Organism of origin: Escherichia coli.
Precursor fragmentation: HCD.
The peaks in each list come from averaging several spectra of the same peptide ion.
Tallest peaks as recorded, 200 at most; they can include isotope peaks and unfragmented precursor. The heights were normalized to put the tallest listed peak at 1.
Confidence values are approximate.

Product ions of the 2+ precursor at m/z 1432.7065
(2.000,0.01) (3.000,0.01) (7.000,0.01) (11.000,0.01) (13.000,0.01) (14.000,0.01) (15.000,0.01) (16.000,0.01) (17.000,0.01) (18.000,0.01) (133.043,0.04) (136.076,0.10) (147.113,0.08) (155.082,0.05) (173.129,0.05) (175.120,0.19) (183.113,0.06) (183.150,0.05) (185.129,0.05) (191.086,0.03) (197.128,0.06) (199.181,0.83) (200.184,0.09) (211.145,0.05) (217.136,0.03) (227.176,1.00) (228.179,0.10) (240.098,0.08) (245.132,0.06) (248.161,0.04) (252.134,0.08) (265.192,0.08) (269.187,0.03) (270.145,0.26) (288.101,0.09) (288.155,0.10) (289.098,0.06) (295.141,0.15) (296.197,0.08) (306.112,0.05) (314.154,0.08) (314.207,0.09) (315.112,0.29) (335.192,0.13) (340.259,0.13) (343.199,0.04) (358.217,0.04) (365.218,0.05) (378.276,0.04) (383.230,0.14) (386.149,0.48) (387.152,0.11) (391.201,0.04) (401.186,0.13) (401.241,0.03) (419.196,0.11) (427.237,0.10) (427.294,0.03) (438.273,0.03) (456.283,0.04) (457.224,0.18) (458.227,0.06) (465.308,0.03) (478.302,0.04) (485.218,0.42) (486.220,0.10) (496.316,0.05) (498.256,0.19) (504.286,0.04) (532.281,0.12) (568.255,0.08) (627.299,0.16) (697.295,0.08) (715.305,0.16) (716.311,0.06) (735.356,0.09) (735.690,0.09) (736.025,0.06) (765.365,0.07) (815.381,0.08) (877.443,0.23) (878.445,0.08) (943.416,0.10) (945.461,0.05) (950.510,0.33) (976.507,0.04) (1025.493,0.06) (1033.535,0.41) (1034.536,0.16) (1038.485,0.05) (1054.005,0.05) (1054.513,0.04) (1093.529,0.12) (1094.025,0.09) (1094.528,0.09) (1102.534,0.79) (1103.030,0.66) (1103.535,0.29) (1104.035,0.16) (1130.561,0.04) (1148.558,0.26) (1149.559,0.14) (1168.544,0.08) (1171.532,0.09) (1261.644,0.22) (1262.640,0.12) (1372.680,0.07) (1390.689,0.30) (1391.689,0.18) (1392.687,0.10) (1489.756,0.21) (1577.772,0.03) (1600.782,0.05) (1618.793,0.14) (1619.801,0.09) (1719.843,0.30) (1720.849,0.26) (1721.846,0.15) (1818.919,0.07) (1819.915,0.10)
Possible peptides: {"ILLSSM(ox)PGC(cam)AVTEVEIDGVLHEYSTK": 0.99}
Mods: oxidation on M6 and carbamidomethylation on C9; Elemental formula: C124H202N30O43S2; Monoisotopic mass: 2863.3983 Da; Share of listed intensity explained: 74%; Protein match: DNA-directed RNA polymerase subunit alpha (rpoA, P0A7Z4); Protein positions: 46-71
Matched peaks: 133.043 [immonium C(cam)], 136.076 [immonium Y], 147.113 [y1], 155.082 [internal PG], 199.181 [a2], 200.184 [a2 iso1], 227.176 [b2], 228.179 [b2 iso1], 248.161 [y2], 270.145 [internal LSS-H2O], 288.155 [internal LSS], 289.098 [internal GC(cam)A], 296.197 [internal LLS-H2O], 314.207 [internal LLS], 315.112 [internal PGC(cam)], 335.192 [y3], 340.259 [b3], 386.149 [internal PGC(cam)A], 387.152 [internal PGC(cam)A iso1], 401.241 [internal LLSS], 427.294 [b4], 457.224 [internal VEID], 458.227 [internal VEID iso1], 485.218 [internal PGC(cam)AV], 486.220 [internal PGC(cam)AV iso1], 496.316 [b5-H2O], 498.256 [y4], 627.299 [y5], 877.443 [y7], 878.445 [y7 iso1], 976.507 [y8], 1025.493 [y18(2+)], 1033.535 [y9], 1034.536 [y9 iso1], 1054.005 [y19(2+)], 1054.513 [y19(2+) iso1], 1093.529 [y20-H2O(2+)], 1094.025 [y20-H2O(2+) iso1], 1094.528 [y20-H2O(2+) iso2], 1102.534 [y20(2+)], 1103.030 [y20(2+) iso1], 1103.535 [y20(2+) iso2], 1104.035 [y20(2+) iso3], 1148.558 [y10], 1149.559 [y10 iso1], 1261.644 [y11], 1262.640 [y11 iso1], 1372.680 [y12-H2O], 1390.689 [y12], 1391.689 [y12 iso1], 1392.687 [y12 iso2], 1489.756 [y13], 1600.782 [y14-H2O], 1618.793 [y14], 1619.801 [y14 iso1], 1719.843 [y15], 1720.849 [y15 iso1], 1721.846 [y15 iso2], 1818.919 [y16], 1819.915 [y16 iso1]